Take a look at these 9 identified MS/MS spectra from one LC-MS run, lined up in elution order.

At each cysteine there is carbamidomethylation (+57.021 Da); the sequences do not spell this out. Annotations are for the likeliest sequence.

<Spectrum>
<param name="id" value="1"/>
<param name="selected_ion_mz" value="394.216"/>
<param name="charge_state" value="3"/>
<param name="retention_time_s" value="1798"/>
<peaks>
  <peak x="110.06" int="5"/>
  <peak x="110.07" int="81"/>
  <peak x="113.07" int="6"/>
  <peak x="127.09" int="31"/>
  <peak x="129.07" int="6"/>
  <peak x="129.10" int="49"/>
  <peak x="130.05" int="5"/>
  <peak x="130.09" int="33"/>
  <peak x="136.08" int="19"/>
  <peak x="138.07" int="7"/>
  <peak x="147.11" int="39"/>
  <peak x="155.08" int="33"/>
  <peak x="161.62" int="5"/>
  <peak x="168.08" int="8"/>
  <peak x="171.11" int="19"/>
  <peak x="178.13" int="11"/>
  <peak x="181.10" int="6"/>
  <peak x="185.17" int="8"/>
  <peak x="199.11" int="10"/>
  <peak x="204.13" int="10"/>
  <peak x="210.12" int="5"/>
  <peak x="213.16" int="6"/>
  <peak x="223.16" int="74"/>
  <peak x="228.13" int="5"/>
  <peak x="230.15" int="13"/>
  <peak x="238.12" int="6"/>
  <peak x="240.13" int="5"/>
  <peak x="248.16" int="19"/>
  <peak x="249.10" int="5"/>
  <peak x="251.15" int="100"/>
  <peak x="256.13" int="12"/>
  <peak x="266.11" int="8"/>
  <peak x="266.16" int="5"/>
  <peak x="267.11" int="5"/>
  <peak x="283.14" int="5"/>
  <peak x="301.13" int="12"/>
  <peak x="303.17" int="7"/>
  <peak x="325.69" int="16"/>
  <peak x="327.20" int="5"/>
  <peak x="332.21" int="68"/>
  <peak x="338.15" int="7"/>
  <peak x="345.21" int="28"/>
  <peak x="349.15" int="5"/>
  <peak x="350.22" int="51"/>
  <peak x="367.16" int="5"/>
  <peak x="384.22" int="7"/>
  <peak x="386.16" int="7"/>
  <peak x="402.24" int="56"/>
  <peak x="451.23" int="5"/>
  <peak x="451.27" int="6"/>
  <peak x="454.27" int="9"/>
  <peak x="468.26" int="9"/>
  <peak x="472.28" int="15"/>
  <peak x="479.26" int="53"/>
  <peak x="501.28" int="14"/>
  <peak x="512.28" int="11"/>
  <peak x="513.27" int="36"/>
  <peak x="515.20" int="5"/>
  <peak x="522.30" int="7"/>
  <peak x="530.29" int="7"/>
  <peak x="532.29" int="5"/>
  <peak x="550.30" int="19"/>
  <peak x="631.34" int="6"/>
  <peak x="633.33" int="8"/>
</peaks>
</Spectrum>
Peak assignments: immonium H 110.07, internal GP-CO 127.09, y1-H2O 129.10, y1-NH3 130.09, y1 147.11, internal GP 155.08, internal PT-CO 171.11, internal PT-H2O 181.10, internal LV-CO 185.17, internal PT 199.11, internal LV 213.16, a2 223.16, y2-H2O 230.15, internal GPT-H2O 238.12, b4^2 240.13, y2 248.16, b2 251.15, internal GPT 256.13, internal QGP 283.14, y3-H2O 327.20, b3-H2O 332.21, y3 345.21, b3 350.22, y4-H2O 384.22, y4 402.24, a4 451.27, b4 479.26, y5-H2O 512.28, y5-NH3 513.27, a5 522.30, y5 530.29, b5-H2O 532.29, b5 550.30, y6 631.34, b6-H2O 633.33
Top candidate: HLVEATQGPTK
P(correct): 99%
Runners-up: -

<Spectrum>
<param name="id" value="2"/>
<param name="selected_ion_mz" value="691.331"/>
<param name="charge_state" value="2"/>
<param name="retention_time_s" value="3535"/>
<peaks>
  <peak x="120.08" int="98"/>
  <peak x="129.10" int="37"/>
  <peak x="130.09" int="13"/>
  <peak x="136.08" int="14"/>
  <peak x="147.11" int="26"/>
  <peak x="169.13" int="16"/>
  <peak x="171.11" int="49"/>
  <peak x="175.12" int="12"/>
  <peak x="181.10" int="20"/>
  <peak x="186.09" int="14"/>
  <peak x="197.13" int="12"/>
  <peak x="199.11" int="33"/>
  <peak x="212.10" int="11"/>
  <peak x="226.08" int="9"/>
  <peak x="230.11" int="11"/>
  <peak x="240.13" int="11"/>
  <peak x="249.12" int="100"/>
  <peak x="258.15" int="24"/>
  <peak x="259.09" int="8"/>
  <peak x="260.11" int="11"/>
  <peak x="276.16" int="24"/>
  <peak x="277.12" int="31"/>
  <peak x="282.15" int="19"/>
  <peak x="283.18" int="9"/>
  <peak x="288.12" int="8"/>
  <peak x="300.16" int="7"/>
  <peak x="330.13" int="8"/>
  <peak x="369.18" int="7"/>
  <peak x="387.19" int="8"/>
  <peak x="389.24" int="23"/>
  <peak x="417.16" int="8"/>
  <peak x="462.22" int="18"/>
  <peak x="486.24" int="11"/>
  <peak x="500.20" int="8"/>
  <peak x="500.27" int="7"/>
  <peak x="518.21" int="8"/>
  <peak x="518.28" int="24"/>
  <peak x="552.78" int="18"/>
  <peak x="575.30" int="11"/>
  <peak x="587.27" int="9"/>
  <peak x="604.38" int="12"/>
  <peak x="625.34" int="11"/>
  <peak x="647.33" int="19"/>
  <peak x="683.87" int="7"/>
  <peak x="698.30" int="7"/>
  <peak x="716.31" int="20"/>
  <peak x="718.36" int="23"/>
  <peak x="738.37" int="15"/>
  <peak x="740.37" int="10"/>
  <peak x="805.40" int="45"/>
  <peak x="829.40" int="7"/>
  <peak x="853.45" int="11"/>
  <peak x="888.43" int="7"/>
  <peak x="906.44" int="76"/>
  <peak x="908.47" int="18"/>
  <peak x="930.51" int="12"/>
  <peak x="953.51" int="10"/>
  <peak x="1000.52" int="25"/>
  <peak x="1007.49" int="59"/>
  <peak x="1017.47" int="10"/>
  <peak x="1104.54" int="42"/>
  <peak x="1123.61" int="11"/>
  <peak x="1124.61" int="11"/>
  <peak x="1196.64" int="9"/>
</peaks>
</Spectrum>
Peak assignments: y1-H2O 129.10, y1-NH3 130.09, immonium Y 136.08, y1 147.11, b2-H2O 226.08, y2-H2O 258.15, y2 276.16, y3-H2O 387.19, y4 462.22, y5 575.30, y6 738.37, y8 908.47
Top candidate: ENTEGLYIGEEK
P(correct): 90%
Runners-up: -
Another precursor seems to contribute: FEPTTSAEELEK, 2+, precursor 690.83. Ions: b2 277.12, y3 389.24, y4 518.28, y5 647.33, y6 718.36, y7 805.40, y8 906.44, y9 1007.49, y10 1104.54

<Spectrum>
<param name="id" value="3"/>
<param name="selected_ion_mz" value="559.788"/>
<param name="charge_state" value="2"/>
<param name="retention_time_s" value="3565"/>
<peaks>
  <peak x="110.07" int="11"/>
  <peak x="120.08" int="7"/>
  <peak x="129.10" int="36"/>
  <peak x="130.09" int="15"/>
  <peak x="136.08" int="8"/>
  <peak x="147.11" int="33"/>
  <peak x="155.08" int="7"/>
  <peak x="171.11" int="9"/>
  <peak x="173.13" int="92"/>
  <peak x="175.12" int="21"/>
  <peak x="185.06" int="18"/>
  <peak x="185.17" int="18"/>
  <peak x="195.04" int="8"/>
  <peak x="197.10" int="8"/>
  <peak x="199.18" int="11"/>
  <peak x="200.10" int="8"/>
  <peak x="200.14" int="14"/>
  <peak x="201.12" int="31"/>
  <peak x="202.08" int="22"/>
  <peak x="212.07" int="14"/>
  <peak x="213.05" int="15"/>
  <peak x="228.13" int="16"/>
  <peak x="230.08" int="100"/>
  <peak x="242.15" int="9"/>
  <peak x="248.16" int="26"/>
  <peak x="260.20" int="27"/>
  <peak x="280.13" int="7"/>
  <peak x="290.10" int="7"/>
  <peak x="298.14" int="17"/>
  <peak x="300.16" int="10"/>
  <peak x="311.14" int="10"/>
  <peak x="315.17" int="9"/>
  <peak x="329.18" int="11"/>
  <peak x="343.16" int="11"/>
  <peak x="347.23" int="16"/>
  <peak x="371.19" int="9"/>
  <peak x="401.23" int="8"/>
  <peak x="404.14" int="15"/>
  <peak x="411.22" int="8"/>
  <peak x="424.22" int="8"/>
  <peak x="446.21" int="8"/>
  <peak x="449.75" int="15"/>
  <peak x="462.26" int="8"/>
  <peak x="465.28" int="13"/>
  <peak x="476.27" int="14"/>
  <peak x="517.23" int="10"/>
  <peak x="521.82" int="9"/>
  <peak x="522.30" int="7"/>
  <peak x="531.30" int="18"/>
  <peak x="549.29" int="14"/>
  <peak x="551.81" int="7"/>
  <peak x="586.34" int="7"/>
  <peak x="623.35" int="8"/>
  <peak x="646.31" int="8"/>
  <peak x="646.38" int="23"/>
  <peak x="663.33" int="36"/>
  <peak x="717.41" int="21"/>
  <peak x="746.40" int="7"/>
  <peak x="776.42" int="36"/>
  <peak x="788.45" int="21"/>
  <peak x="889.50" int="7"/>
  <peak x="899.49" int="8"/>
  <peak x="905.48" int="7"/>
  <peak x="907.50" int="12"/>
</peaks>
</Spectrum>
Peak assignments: y1-H2O 129.10, y1-NH3 130.09, y1 147.11, a2 202.08, b2-H2O 212.07, b2-NH3 213.05, b2 230.08, y2 260.20, internal SSD 290.10, a3 315.17, b3 343.16, internal NSSD 404.14, y4 462.26, y5 549.29, y6-NH3 646.31, y6 663.33, y7 776.42, y8 889.50
Top candidate: DNIINSSDLK
P(correct): 99%
Runners-up: -

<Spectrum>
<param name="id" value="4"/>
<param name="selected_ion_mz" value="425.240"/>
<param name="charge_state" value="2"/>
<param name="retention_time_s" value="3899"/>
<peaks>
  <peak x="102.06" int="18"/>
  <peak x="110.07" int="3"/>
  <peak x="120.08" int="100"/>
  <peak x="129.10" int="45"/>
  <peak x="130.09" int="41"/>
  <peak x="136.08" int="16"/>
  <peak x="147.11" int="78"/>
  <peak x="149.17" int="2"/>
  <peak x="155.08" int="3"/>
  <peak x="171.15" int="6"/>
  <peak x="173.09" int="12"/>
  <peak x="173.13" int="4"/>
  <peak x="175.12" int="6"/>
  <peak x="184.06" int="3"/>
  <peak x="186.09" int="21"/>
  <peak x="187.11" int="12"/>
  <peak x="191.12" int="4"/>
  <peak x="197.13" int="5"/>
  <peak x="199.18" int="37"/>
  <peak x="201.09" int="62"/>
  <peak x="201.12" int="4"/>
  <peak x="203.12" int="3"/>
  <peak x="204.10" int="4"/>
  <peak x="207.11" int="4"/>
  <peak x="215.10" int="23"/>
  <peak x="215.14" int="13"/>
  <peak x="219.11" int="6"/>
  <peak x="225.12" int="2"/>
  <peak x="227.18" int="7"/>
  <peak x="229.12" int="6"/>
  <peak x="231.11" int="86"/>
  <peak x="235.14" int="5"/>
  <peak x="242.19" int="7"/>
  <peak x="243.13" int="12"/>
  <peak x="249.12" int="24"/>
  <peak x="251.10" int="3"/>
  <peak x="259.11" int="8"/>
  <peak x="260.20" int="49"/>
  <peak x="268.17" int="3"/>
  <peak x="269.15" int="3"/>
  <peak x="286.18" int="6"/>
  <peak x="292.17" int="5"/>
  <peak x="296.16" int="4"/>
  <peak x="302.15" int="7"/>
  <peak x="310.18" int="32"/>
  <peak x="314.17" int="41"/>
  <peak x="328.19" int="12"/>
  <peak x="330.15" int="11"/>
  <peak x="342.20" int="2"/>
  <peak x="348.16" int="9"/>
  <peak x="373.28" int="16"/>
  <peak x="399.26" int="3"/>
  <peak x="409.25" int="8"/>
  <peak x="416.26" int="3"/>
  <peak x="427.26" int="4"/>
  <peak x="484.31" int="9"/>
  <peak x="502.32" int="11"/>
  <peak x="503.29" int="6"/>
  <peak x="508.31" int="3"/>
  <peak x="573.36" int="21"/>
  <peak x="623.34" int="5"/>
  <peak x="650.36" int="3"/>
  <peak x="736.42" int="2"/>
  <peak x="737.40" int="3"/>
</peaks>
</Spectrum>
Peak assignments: a1 102.06, immonium F 120.08, y1-H2O 129.10, y1-NH3 130.09, y1 147.11, internal AE-CO 173.09, internal FA-CO 191.12, internal II-CO 199.18, internal AE 201.09, internal EI-CO 215.14, internal FA 219.11, internal EI-H2O 225.12, internal II 227.18, y2-H2O 242.19, internal EI 243.13, a2 249.12, b2-H2O 259.11, y2 260.20, internal AEI-H2O 296.16, internal AEI 314.17, b3-H2O 330.15, b3 348.16, y3 373.28, internal AEII 427.26, y4-H2O 484.31, y4 502.32, y5 573.36
Top candidate: EFAEIIK
P(correct): 99%
Runners-up: -

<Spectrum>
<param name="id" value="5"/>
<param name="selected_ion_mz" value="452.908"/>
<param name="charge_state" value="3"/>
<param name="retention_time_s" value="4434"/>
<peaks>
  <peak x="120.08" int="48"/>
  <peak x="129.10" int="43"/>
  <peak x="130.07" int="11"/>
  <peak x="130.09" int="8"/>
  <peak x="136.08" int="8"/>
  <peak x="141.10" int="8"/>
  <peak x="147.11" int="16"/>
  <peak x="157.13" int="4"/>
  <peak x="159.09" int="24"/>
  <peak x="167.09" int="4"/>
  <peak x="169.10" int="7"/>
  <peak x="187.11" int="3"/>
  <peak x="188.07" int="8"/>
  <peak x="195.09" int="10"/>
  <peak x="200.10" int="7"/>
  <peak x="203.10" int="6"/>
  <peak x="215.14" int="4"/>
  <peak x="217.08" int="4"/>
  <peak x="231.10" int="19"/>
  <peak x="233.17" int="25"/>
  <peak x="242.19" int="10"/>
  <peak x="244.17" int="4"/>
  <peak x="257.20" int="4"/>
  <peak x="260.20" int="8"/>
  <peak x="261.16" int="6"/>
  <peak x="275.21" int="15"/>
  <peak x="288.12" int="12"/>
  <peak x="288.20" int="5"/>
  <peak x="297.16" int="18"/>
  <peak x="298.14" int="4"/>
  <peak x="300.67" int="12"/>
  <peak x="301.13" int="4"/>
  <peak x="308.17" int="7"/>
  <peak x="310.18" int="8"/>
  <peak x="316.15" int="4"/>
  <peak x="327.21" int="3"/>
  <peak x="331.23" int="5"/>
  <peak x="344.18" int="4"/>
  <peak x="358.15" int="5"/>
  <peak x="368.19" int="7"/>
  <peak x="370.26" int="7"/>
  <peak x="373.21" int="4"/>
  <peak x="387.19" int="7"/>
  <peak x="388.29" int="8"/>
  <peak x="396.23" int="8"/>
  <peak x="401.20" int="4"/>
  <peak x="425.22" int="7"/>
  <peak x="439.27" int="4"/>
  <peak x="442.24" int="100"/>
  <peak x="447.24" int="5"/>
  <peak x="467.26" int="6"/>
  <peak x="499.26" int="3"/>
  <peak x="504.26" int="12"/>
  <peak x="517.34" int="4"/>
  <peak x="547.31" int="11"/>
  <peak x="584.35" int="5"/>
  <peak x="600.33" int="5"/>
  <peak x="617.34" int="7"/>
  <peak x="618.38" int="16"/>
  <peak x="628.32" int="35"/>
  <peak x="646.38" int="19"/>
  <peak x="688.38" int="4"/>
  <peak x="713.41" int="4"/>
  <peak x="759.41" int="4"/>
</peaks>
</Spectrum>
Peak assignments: y1-H2O 129.10, y1-NH3 130.09, immonium Y 136.08, a2 141.10, y1 147.11, b2 169.10, y2 310.18, b4 368.19, a5 439.27, y3 447.24, b5 467.26, y4 504.26, y5 617.34, y6 688.38, y7 759.41
Top candidate: APAQVMAALGHYK
P(correct): 90%
Runners-up: -
Another precursor seems to contribute: RIGDWITEIKK, 3+, precursor 453.60. Ions: y2 275.21, b3 327.21, y3 388.29, b4 442.24, y4 517.34, y5 618.38, b5 628.32

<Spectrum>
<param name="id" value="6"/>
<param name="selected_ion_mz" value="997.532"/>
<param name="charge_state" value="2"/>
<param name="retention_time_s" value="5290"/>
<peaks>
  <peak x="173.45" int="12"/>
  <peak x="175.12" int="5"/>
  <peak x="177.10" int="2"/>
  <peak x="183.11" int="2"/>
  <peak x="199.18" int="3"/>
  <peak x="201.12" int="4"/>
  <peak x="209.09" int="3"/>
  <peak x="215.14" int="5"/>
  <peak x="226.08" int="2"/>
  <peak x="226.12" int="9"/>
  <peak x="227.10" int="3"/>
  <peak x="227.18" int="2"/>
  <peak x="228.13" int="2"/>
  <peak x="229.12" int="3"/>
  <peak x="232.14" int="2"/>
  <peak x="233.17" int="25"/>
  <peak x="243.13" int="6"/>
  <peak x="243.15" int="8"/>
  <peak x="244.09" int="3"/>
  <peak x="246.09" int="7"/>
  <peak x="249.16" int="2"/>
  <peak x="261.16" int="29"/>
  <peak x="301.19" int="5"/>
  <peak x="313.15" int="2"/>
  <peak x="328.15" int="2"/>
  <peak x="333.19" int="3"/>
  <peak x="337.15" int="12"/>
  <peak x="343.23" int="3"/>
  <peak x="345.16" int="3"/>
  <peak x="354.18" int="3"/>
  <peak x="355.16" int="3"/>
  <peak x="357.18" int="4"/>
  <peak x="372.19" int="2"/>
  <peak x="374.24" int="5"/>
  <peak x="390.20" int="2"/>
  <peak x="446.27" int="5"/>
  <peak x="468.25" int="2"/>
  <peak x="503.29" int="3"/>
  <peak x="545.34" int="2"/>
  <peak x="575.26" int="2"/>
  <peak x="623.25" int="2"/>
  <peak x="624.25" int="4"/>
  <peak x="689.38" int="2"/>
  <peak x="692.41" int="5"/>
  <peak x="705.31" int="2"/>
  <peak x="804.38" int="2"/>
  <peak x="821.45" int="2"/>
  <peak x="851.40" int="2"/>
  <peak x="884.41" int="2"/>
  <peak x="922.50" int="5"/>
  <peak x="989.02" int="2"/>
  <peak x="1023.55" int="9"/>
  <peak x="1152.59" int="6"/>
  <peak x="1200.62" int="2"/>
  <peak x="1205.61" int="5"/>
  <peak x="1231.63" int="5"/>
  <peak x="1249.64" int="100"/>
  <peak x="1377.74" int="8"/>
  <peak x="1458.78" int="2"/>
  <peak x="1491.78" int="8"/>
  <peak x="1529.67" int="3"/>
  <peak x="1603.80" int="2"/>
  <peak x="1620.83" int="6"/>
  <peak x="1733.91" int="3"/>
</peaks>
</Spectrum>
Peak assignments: y1 175.12, internal LI-CO 199.18, internal PE-H2O 209.09, internal LT 215.14, internal EN-H2O 226.08, internal PE 227.10, internal LI 227.18, y2 232.14, a2 233.17, internal IE 243.13, internal NK 243.15, internal EN 244.09, b2 261.16, internal PET 328.15, y3 333.19, internal ENK-H2O 354.18, internal IEN 357.18, internal ENK 372.19, b3 374.24, y4 446.27, b4 503.29, y5 545.34, y12^2 689.38, y6 692.41, internal PETTEF 705.31, y7 821.45, y8 922.50, precursor-NH3^2 989.02, y9 1023.55, y10 1152.59, y11-H2O 1231.63, y11 1249.64, y12 1377.74, y13 1491.78, y14-NH3 1603.80, y14 1620.83, y15 1733.91
Top candidate: FLIENKPETTEFVLTGR
P(correct): 99%
Runners-up: -

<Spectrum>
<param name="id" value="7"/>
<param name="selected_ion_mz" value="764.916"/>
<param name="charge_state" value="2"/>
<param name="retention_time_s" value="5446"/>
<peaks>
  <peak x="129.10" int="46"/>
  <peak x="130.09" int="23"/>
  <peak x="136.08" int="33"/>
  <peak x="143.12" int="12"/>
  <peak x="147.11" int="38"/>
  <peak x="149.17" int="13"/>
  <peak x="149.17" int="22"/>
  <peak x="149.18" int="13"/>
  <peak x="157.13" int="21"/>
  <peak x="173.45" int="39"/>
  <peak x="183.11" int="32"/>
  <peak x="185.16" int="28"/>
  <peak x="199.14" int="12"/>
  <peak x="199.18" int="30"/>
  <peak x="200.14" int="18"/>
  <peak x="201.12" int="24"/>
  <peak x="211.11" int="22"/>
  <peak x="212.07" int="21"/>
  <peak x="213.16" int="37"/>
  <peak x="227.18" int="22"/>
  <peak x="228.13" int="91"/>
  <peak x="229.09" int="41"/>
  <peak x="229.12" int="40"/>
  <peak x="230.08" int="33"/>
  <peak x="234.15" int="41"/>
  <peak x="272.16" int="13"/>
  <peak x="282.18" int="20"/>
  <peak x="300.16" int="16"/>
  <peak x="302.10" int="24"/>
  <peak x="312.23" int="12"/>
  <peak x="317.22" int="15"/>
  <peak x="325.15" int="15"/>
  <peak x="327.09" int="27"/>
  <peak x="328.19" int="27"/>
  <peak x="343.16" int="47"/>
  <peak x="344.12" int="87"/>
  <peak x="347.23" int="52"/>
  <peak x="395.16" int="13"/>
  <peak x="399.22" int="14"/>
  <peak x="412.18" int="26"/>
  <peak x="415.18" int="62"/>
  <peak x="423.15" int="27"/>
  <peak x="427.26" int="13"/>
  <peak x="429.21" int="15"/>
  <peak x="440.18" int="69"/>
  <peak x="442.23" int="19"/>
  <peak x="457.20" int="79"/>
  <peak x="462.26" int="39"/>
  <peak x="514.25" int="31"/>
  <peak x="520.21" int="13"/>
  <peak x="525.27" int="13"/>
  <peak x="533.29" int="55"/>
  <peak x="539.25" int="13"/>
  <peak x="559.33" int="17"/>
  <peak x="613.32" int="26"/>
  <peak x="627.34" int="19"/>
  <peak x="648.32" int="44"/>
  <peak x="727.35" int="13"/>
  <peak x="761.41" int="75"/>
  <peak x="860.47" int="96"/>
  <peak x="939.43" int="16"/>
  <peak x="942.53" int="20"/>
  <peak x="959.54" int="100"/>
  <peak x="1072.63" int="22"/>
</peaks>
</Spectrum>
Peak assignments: y1-H2O 129.10, y1-NH3 130.09, y1 147.11, internal LS-H2O 183.11, internal IV-CO 185.16, internal VV 199.14, a2 200.14, internal LS 201.12, b2-NH3 211.11, internal IV 213.16, b2 228.13, internal NN 229.09, internal DI 229.12, internal ND 230.08, y2 234.15, internal LDA 300.16, internal DAD 302.10, internal IVV 312.23, b3-NH3 325.15, internal DIV 328.19, internal NDI 343.16, internal NND 344.12, y3 347.23, internal VLDA 399.22, internal LDAD 415.18, internal DIVV 427.26, a4 429.21, b4-NH3 440.18, internal NDIV 442.23, b4 457.20, y4 462.26, y5 533.29, y6 648.32, y7 761.41, y8 860.47, y9 959.54, y10 1072.63
Top candidate: INNDIVVLDADLSK
P(correct): 99%
Runners-up: -

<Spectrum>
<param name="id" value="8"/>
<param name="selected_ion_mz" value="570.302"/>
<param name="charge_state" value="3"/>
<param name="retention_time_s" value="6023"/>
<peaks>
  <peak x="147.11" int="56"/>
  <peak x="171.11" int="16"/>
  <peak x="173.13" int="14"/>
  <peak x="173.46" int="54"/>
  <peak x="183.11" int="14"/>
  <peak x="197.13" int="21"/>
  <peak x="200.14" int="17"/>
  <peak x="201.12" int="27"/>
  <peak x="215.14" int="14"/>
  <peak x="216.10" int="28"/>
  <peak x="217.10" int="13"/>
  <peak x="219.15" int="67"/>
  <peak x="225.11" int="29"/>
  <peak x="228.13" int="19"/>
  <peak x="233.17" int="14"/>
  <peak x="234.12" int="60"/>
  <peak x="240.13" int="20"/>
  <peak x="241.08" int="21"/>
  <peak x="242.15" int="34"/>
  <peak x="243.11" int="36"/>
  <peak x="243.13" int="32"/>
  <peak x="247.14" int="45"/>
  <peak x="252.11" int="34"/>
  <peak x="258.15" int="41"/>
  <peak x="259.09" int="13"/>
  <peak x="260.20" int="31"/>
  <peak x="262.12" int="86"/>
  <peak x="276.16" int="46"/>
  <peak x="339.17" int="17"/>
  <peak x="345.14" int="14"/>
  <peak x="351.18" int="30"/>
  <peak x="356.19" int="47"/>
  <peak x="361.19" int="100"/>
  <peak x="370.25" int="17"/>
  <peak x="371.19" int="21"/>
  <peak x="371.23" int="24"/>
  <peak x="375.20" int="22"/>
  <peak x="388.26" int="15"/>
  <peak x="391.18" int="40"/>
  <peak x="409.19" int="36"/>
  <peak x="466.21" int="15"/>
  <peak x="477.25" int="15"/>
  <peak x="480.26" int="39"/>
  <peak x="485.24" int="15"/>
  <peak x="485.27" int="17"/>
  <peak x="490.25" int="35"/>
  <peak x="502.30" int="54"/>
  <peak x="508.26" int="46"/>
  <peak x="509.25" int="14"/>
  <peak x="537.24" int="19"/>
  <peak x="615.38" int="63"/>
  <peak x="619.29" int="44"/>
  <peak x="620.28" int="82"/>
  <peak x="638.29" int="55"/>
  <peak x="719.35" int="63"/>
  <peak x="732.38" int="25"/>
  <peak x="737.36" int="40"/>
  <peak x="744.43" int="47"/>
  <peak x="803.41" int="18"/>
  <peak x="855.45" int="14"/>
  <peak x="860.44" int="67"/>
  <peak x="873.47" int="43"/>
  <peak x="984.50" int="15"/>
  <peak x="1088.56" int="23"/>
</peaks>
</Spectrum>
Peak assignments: y1 147.11, a2 219.15, b2 247.14, y2 260.20, internal SQE 345.14, internal LNQ 356.19, b3 361.19, y3-H2O 370.25, y3-NH3 371.23, internal NFI 375.20, y3 388.26, internal FNF 409.19, a4 480.26, internal ELNQ 485.24, y4-NH3 485.27, y4 502.30, b4 508.26, y5 615.38, y6 744.43, y7-H2O 855.45, y7 873.47, y8-NH3 984.50, y9 1088.56
Top candidate: VFNFISQEELNQIK
P(correct): 99%
Runners-up: -

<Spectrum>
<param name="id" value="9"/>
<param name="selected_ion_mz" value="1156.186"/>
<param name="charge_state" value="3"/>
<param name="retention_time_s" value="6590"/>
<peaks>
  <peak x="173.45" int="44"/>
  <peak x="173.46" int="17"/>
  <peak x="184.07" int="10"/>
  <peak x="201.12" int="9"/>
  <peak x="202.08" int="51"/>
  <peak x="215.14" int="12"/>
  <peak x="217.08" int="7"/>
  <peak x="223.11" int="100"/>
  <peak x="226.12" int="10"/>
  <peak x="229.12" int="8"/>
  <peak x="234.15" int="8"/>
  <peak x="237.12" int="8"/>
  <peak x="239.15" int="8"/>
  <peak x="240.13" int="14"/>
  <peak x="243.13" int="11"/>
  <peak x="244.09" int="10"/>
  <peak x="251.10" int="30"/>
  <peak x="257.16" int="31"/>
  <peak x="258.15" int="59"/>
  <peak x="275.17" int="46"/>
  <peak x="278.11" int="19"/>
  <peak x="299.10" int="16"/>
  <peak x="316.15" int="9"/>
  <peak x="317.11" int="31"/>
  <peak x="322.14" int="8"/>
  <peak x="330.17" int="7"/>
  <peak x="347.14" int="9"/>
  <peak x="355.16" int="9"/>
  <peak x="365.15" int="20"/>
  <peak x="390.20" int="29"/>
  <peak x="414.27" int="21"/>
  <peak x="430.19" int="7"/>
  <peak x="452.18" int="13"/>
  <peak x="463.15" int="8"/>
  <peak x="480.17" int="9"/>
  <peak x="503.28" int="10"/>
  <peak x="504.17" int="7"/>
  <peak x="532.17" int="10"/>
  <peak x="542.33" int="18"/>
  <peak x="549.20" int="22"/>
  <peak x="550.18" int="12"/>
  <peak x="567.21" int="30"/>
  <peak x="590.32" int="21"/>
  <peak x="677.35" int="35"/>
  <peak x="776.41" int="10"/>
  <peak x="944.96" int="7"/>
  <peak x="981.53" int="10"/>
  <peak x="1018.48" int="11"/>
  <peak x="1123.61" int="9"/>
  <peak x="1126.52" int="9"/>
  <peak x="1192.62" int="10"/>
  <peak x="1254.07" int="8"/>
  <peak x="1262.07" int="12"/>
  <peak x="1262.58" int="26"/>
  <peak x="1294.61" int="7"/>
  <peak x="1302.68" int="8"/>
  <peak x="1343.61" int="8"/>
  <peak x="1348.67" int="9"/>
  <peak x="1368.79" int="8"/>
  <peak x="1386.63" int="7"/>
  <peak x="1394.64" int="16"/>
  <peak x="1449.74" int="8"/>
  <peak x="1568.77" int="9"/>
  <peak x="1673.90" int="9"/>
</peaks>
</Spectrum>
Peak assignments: internal NS-H2O 184.07, internal SL 201.12, internal NS 202.08, internal IT 215.14, internal SE 217.08, a2 223.11, internal DI 229.12, internal DQ 244.09, b2 251.10, y2-H2O 257.16, y2-NH3 258.15, y2 275.17, internal YN 278.11, internal NSD-H2O 299.10, internal SDI 316.15, internal NSD 317.11, internal TYG 322.14, internal DIT 330.17, b3-H2O 347.14, b3 365.15, y3 390.20, internal NSDI 430.19, b4 452.18, internal YNSD 480.17, y4 503.28, b5-H2O 549.20, b5-NH3 550.18, b5 567.21, y5 590.32, y6 677.35, y7 776.41, y22^2 1262.07, y22^2+i 1262.58, y23^2 1343.61, y13 1568.77
Top candidate: SYNSDITYGTNSEFGFDYLRDNMVSSLDQK
P(correct): 90%
Runners-up: -

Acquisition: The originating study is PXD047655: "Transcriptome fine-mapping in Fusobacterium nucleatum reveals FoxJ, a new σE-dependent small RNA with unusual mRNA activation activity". Taxon: Fusobacterium nucleatum subsp. nucleatum ATCC 23726. Experimental condition: strain: ATCC 23726; material: cells; genome: NZ_CP028109.1. Enzyme used for proteolysis: trypsin. The measurements used Orbitrap Fusion as the mass spectrometer and HCD for fragmentation.